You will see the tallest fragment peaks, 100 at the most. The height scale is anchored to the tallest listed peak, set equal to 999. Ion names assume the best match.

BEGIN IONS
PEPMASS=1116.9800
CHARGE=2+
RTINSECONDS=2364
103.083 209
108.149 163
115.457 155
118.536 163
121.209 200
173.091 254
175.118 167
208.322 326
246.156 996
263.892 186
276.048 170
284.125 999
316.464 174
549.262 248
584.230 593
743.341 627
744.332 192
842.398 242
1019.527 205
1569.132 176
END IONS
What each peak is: none made
Candidate peptides: unassigned
Neutral mass: 2231.945 Da

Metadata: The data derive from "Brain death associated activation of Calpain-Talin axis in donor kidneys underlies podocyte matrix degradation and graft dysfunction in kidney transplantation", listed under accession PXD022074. The material is from Homo sapiens. Recorded for this sample: run type: fraction series; material: kidney cortex biopsy, pooled; fraction: gel slice 22. Proteolysis: trypsin. Measurements were performed with Q Exactive HF as the instrument.